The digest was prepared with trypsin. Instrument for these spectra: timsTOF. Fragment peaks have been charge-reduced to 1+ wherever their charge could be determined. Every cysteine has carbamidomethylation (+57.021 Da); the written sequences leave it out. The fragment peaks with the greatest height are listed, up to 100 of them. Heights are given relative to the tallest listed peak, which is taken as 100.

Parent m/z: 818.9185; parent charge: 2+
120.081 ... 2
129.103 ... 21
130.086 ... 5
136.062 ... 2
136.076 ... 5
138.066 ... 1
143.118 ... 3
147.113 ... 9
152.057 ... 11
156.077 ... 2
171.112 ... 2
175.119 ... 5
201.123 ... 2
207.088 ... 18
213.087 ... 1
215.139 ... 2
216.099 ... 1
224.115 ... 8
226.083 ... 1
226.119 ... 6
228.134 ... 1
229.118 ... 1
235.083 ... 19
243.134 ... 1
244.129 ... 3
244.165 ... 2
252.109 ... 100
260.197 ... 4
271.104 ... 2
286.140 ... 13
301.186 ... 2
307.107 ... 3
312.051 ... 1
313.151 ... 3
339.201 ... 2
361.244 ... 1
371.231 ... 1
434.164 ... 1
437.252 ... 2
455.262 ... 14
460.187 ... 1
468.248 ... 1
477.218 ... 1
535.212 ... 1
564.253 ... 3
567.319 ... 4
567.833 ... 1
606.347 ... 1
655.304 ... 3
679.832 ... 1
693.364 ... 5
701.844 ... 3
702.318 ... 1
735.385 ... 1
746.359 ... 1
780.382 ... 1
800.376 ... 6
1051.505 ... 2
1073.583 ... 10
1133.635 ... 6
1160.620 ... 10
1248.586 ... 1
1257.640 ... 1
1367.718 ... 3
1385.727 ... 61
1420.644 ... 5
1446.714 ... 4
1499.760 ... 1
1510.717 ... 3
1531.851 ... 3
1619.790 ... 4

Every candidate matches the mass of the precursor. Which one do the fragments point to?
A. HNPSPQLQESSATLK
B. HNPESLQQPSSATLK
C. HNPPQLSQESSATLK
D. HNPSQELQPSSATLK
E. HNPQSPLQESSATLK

Option E. b and y ions matched to peaks: 9 for A, 8 for B, 9 for C, 10 for D and 13 for E.

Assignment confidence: very high, 99%
Peak annotations: y1+ (147.11), y2+ (260.20), y3+ (361.24), y6+ (606.35), y7+ (735.39), y10+ (1073.58), y11+ (1160.62), y13+ (1385.73), y13++ (693.36), y14+ (1499.76), b2+ (252.11), b4+ (477.22), b5+ (564.25), y1-H2O+ (129.10), y1-NH3+ (130.09), y13-H2O+ (1367.72), b2-NH3+ (235.08), b4-NH3+ (460.19), a2+ (224.12), internal TL (215.14), internal QS (216.10), internal PQ (226.12), internal PQS (313.15), internal PLQ (339.20), internal PLQE (468.25)